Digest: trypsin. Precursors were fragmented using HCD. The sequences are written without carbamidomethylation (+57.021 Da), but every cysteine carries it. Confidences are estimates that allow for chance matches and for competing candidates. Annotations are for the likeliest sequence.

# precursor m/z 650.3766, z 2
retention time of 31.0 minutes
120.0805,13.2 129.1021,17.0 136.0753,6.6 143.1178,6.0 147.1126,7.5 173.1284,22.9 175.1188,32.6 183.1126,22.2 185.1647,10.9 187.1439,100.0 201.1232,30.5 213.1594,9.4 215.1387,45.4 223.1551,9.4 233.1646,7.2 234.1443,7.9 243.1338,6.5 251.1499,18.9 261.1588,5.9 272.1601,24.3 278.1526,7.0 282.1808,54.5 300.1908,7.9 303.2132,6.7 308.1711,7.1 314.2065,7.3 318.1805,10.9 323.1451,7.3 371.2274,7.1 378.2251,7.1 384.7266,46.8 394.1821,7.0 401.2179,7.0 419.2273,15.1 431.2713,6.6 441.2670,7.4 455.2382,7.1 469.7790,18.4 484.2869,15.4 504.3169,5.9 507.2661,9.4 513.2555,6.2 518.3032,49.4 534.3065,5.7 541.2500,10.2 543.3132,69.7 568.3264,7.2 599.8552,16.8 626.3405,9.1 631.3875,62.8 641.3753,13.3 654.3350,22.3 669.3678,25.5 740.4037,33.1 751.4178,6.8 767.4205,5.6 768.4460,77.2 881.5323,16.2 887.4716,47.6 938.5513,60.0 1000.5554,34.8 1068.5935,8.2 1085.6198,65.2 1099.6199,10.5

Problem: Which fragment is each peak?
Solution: imm. F = 120.0805 | int. LS-CO = 173.1284 | y1 = 175.1188 | int. LS-H2O = 183.1126 | a2 = 187.1439 | int. LS = 201.1232 | b2 = 215.1387 | int. LH-CO = 223.1551 | int. LF-CO = 233.1646 | int. LH = 251.1499 | int. LF = 261.1588 | y2 = 303.2132 | int. GLH = 308.1711 | int. LFG = 318.1805 | y6 2+ = 384.7266 | b4-H2O = 401.2179 | b4 = 419.2273 | y3 = 431.2713 | y7 2+ = 441.2670 | int. FGLH = 455.2382 | y8 2+ = 469.7790 | y4 = 518.3032 | y9-H2O 2+ = 534.3065 | y9 2+ = 543.3132 | y10 2+ = 599.8552 | y5 = 631.3875 | prec-H2O 2+ = 641.3753 | b6 = 669.3678 | y6-NH3 = 751.4178 | y6 = 768.4460 | y7 = 881.5323 | y8 = 938.5513 | y9-NH3 = 1068.5935 | y9 = 1085.6198

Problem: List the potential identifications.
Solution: TLFGLHLSQKR (prob. 90%)

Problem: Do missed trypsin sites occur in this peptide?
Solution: It contains 1, located after K10.

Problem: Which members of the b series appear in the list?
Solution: b2, b4 and b6.